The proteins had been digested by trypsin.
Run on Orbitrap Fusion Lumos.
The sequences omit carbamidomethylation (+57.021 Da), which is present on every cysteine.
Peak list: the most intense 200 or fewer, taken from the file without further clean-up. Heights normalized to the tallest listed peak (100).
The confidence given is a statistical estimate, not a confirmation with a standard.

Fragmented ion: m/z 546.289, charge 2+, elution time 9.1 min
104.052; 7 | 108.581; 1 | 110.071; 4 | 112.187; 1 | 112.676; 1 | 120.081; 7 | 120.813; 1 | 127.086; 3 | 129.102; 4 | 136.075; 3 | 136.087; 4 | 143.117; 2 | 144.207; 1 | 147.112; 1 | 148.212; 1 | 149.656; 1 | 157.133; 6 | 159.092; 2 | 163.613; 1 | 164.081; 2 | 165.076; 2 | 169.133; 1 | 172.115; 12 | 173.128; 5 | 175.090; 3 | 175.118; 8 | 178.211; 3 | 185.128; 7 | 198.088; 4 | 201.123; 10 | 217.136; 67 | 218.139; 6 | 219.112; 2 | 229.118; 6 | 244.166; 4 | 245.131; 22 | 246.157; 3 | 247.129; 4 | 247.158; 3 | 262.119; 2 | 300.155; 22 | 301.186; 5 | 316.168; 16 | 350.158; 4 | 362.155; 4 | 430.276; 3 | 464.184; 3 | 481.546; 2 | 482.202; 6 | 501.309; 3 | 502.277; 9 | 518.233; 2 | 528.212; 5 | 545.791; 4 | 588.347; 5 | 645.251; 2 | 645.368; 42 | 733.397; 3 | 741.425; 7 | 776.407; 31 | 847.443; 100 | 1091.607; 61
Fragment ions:
175.118: y1+ +R
430.276: y4+ +AAL
501.309: y5+ +A
588.347: y6+ +S
645.368: y7+ +G
776.407: y8+ +M
847.443: y9+ +A
245.131: b2+ +MI
316.168: b3+ +A
217.136: a2+
157.133: internal-IA-CO
185.128: internal-IA
104.052: Imm-M
218.139: a2+ M+1
Ranking:
* MIAMGSAAALR | 99%
PTMs: none | Elemental formula: C45H82N14O13S2 | Bond coverage: 7 of 10 | Measured neutral mass: 1090.563 Da